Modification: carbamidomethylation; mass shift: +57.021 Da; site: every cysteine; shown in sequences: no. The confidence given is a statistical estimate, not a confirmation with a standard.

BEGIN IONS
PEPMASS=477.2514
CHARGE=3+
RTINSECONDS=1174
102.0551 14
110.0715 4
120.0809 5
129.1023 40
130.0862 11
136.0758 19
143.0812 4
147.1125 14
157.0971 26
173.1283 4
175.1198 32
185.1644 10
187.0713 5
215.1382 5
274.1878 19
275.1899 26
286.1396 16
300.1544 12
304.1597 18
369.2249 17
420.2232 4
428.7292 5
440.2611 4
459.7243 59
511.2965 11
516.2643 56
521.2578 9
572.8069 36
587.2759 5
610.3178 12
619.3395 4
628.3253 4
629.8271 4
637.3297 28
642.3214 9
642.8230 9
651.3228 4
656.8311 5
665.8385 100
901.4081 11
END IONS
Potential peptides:
1. VGELIGGSQREER: 99%
Modifications: none
Mass error: +0.2 ppm
Intensity explained: 68%
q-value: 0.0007
Precursor neutral mass: 1428.732 Da
Stretches of unproven order: G6-E11
Labelled peaks:
- immonium E, 102.0551
- a2, 129.1023
- b2, 157.0971
- y1, 175.1198
- int(GE), 187.0713
- b3, 286.1396
- int(GEL), 300.1544
- y2, 304.1597
- y8(2+), 459.7243
- y9(2+), 516.2643
- y10(2+), 572.8069
- b12(2+), 628.3253
- y11(2+), 637.3297
- y12-18(2+), 656.8311
- y12(2+), 665.8385
- y8-17, 901.4081

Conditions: The protease here was trypsin. Run on Q Exactive HF.